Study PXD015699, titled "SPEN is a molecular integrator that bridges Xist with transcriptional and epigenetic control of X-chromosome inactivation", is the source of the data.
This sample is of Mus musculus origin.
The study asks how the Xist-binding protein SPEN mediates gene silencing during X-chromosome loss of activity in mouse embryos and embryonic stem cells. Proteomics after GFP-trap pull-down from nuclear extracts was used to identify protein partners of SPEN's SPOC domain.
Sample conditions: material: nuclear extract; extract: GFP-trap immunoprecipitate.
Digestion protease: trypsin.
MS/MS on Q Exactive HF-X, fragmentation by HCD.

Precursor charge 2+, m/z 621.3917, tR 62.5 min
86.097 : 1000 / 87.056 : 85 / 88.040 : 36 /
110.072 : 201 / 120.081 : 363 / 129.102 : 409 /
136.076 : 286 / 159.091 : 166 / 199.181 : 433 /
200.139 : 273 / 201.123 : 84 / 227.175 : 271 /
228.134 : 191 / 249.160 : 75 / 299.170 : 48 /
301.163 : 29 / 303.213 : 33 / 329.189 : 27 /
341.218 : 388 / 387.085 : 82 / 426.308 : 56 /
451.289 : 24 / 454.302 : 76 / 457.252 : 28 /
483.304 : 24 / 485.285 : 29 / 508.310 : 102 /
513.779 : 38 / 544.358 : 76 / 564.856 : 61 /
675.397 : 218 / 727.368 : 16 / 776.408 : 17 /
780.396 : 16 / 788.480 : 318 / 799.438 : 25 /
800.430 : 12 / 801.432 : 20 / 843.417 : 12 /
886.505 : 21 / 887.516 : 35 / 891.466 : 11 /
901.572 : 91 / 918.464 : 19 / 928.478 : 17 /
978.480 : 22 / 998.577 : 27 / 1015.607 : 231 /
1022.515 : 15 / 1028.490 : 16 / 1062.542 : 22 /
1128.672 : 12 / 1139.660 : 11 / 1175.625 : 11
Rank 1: LLNILMQLRK
Chance of being right: 0.99
Formula: C56H104N16O13S
Monoisotopic mass: 1240.7689 Da
Mass error: -0.1 ppm
Share of listed intensity explained: 70%
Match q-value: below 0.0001
Measured neutral mass: 1240.769 Da
Stretches of unproven order: Q7-L8, R9-K10
Interpreted peaks:
imm. L/I: 86.097
imm. N: 87.056
y1-H2O: 129.102
a2: 199.181
int(LN-CO): 200.139
b2: 227.175
int(LN): 228.134
y2: 303.213
b3: 341.218
a4: 426.308
y7^2: 451.289
b4: 454.302
y8^2: 508.310
y4: 544.358
y9^2: 564.856
y5: 675.397
y6: 788.480
y7: 901.572
y8-NH3: 998.577
y8: 1015.607